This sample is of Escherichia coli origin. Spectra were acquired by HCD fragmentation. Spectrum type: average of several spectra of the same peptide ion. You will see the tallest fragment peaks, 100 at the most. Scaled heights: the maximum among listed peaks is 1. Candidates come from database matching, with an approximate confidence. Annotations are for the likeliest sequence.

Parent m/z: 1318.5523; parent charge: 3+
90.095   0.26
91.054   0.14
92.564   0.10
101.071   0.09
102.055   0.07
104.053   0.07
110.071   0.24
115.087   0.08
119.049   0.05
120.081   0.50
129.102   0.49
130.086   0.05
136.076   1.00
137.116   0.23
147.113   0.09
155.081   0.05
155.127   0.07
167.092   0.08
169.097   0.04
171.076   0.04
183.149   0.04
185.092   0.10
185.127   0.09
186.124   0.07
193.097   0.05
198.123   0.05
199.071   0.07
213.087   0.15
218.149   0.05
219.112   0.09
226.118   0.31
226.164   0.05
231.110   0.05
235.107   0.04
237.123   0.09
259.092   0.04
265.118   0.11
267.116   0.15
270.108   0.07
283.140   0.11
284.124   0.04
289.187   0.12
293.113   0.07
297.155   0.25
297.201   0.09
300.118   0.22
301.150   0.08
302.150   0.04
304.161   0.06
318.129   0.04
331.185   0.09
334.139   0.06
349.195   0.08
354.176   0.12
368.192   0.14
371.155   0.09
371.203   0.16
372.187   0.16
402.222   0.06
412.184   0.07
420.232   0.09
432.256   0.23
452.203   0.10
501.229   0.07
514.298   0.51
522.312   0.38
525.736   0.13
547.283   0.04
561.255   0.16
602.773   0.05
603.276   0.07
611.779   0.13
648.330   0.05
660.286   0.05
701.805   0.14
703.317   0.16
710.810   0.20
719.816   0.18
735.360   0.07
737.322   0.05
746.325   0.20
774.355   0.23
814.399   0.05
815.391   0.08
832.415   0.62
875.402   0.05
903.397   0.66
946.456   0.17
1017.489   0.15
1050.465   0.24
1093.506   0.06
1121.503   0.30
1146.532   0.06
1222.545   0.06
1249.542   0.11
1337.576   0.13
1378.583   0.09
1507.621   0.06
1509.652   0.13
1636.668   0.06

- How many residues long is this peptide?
  Peptide length = 34 residues.

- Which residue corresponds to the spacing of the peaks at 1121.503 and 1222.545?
  Subtraction gives 101.042, which matches the residue mass of threonine (T) (101.048).

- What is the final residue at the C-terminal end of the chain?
  K (lysine).

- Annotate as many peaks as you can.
  y1 147.113, y3 432.256, y4 547.283, y5 648.330, y6 735.360, y7 832.415, y8 946.456, y9 1017.489, y10 1146.532, y11 1249.542, y12 1378.583, y13 1507.621, y14 1636.668, b3 371.203, b6 703.317, b7 774.355, b8 903.397, b8^2+ 452.203, b9 1050.465, b9^2+ 525.736, b10 1121.503, b10^2+ 561.255, b11 1222.545, b11^2+ 611.779, b12 1337.576, b13^2+ 719.816, b14 1509.652, y1-H2O 129.102, y1-NH3 130.086, y7-H2O 814.399, y7-NH3 815.391, b2-NH3^2+ 120.081, b3-NH3 354.176, b11-H2O^2+ 602.773, b12-H2O^2+ 660.286, b13-H2O^2+ 710.810, b14-H2O^2+ 746.325, a8 875.402, a10 1093.506, PS internal 185.092, FA internal 219.112, AY internal 235.107, TY-CO internal 237.123, EE internal 259.092, TY internal 265.118, ANP internal 283.140, YE internal 293.113, TDT-H2O internal 300.118, TDT internal 318.129, EANP internal 412.184, immonium E 102.055, immonium M 104.053, immonium Y 136.076

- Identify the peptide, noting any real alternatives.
  1) RVDTC[Carbamidomethyl]AAEFATDTAYMYSTYEEECEANPSTDREK, 0.99

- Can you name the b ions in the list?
  b3, b6, b7, b8, b9, b10, b11, b12, b13 and b14.

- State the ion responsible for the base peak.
  The ion at m/z 136.076 is immonium Y, corresponding to the immonium ion of tyrosine.